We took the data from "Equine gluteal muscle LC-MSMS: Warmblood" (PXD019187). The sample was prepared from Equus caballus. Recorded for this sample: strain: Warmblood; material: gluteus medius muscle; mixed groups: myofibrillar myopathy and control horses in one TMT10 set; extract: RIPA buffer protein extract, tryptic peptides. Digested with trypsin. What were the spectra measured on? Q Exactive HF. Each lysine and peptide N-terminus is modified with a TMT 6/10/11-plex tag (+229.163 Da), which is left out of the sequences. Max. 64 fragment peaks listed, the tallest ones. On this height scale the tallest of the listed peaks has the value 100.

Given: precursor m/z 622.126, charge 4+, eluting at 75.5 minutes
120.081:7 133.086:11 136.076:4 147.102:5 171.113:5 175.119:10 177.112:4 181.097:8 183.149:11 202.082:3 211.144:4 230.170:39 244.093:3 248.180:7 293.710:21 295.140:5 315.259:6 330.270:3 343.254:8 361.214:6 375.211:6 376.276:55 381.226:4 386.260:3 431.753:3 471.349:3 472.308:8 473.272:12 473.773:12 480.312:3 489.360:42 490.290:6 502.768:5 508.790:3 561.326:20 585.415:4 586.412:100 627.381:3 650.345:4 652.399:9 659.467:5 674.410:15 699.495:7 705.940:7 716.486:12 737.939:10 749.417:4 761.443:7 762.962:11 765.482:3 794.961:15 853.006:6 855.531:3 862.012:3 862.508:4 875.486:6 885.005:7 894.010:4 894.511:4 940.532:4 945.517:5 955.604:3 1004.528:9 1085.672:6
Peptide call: LM(ox)ALSNEIKNPTIPLK (confidence 99%)
Chemical formula: C104[13C]12H200N23[15N]3O30S | Theoretical neutral mass: 2484.4958 Da | Matched intensity: 66% | Cleavages seen: 13 of 15 | Source protein: Myomesin 2 (MYOM2, F7AS17) | Position in protein: 1004-1019 | Protein's organism: Equus caballus | Measured neutral mass: 2484.475 Da
Annotation: 586.412 = y3, 376.276 = y1, 489.360 = y2, 230.170 = intact tag, 293.710 = y3 2+, 561.326 = b3, 794.961 = b10 2+, 674.410 = b4, 183.149 = int IP-CO, 737.939 = b9 2+, 1004.528 = b7, 472.308 = int KN, 343.254 = b1, 699.495 = y4, 885.005 = b12-H2O 2+, 761.443 = b5, 875.486 = b6, 490.290 = b2, 315.259 = a1, 894.511 = b12 2+ 13C, 940.532 = b7-CH4SO, 211.144 = int IP, 894.010 = b12 2+, 471.349 = y2-H2O, 202.082 = int SN, 244.093 = int NE